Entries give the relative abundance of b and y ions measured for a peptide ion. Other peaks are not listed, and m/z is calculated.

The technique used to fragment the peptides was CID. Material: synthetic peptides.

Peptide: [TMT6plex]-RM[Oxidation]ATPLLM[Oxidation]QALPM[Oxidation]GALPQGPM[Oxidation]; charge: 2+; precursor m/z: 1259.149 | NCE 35
545.239 845 y(5)
658.323 77 y(6)
705.392 154 b(4)
915.528 77 b(6)
987.033 230 b(16)^2
1028.612 154 b(7)
1030.470 768 y(10)
1035.559 230 b(17)^2
1099.589 307 b(18)^2
1128.099 154 b(19)^2
1143.554 77 y(11)
1175.648 154 b(8)
1176.626 154 b(20)^2
1374.744 154 b(10)
1487.828 999 b(11)
1731.916 77 b(13)
1973.058 461 b(16)

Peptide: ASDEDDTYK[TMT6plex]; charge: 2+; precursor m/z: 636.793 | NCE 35
274.103 20 b(3)
376.276 999 y(1)
378.210 30 y(4)^2
403.146 90 b(4)
500.245 60 y(6)^2
518.173 170 b(5)
539.339 839 y(2)
557.759 170 y(7)^2
601.275 100 y(8)^2
640.387 20 y(3)
734.247 320 b(7)
755.414 300 y(4)
870.441 310 y(5)
897.311 310 b(8)
999.483 60 y(6)
1114.510 20 y(7)

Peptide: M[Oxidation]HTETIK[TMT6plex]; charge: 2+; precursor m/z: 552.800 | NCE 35
258.100 30 b(4)^2
285.102 699 b(2)
376.276 669 y(1)
386.149 200 b(3)
479.282 100 y(6)^2
489.360 350 y(2)
515.192 220 b(4)
590.407 460 y(3)
616.240 180 b(5)
719.450 689 y(4)
729.324 220 b(6)
820.498 999 y(5)
957.557 20 y(6)

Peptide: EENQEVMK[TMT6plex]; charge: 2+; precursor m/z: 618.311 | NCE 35
259.092 50 b(2)
368.217 40 y(4)^2
373.135 100 b(3)
376.276 929 y(1)
432.247 50 y(5)^2
489.268 220 y(6)^2
501.194 130 b(4)
507.316 999 y(2)
553.789 140 y(7)^2
606.385 539 y(3)
630.237 140 b(5)
729.305 210 b(6)
735.427 220 y(4)
860.345 569 b(7)
863.486 60 y(5)
977.529 60 y(6)
1106.571 100 y(7)

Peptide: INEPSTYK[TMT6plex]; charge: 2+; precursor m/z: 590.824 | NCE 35
228.134 130 b(2)
357.177 410 b(3)
364.213 30 y(4)^2
376.276 360 y(1)
412.739 300 y(5)^2
454.230 40 b(4)
477.261 320 y(6)^2
534.282 100 y(7)^2
539.339 190 y(2)
541.262 130 b(5)
640.387 50 y(3)
642.309 70 b(6)
727.419 50 y(4)
805.373 140 b(7)
824.472 999 y(5)
953.514 80 y(6)

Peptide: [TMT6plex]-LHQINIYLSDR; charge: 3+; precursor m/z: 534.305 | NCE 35
175.119 50 y(1)
240.660 40 b(2)^2
290.146 20 y(2)
304.690 799 b(3)^2
343.254 40 b(1)
361.232 480 b(4)^2
377.178 170 y(3)
418.253 939 b(5)^2
440.730 10 y(7)^2
474.795 999 b(6)^2
480.313 390 b(2)
490.262 390 y(4)
497.272 30 y(8)^2
556.327 220 b(7)^2
561.301 40 y(9)^2
608.372 190 b(3)
612.869 90 b(8)^2
653.325 829 y(5)
656.385 10 b(9)^2
721.456 100 b(4)
766.409 240 y(6)
835.499 30 b(5)
880.452 509 y(7)
948.583 20 b(6)
993.536 70 y(8)

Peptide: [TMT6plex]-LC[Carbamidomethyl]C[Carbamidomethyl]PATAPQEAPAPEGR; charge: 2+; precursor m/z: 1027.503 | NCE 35
343.254 140 b(1)
458.236 150 y(4)
503.285 240 b(2)
529.273 30 y(5)
626.326 400 y(6)
663.316 400 b(3)
696.349 30 y(14)^2
697.363 739 y(7)
760.368 50 b(4)
826.405 110 y(8)
831.405 230 b(5)
932.453 529 b(6)
954.464 20 y(9)
1003.490 899 b(7)
1051.517 999 y(10)
1100.543 20 b(8)
1122.554 430 y(11)
1223.601 280 y(12)
1228.602 70 b(9)
1294.639 90 y(13)
1357.644 480 b(10)
1391.691 839 y(14)
1428.681 450 b(11)
1551.722 190 y(15)
1596.771 130 b(13)
1693.824 20 b(14)
1711.753 270 y(16)
1822.867 90 b(15)
1879.888 30 b(16)

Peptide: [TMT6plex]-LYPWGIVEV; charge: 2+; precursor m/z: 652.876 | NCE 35
247.129 171 y(2)
343.254 98 b(1)
346.197 317 y(3)
459.281 24 y(4)
506.318 512 b(2)
516.303 146 y(5)
603.370 999 b(3)
702.382 24 y(6)
789.450 73 b(4)
799.435 195 y(7)
846.471 98 b(5)
959.555 902 b(6)
962.498 98 y(8)
1058.624 463 b(7)
1187.666 49 b(8)

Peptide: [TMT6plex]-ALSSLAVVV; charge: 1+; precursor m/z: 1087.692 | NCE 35
414.291 40 b(2)
501.323 50 b(3)
588.355 110 b(4)
701.440 270 b(5)
772.477 759 b(6)
871.545 999 b(7)
970.613 939 b(8)